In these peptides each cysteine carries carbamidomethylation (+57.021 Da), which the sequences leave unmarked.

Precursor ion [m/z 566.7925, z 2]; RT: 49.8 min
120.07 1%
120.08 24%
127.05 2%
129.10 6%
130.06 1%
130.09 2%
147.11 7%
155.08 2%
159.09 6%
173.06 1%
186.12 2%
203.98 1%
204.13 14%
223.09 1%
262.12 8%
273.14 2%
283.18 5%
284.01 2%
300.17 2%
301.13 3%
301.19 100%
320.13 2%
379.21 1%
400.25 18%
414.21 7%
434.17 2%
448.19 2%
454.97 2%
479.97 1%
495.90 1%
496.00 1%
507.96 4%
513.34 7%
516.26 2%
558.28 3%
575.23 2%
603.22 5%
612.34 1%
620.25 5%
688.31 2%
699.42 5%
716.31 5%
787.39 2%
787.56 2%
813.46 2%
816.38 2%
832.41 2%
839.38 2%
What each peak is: 120.08 imm(F); 129.10 y1-H2O; 130.09 y1-NH3; 147.11 y1; 155.08 internal PG; 159.09 imm(W); 173.06 b2; 186.12 y2-H2O; 204.13 y2; 262.12 internal FN; 273.14 internal NW-CO; 283.18 y3-H2O; 300.17 internal WI; 301.13 internal NW; 301.19 y3; 320.13 b3; 400.25 y4; 414.21 internal NWI; 434.17 b4; 513.34 y5; 558.28 precursor-NH3++; 603.22 b5-NH3; 620.25 b5; 699.42 y6; 716.31 b6-NH3; 813.46 y7; 832.41 b7
Matches: {"GDFNWIVPGK": "99%"}
PTMs: none | Theoretical neutral mass: 1131.5713 Da | Mass error: -0.7 ppm | Cleavages seen: 8 of 9 | Source protein: Dual specificity protein phosphatase CDC14A (CDC14A, Q9UNH5) | Position in protein: 178-187 | Order not shown by the fragments: G1-D2

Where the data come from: The sample was taken from Homo sapiens. Ion dissociation was performed by HCD.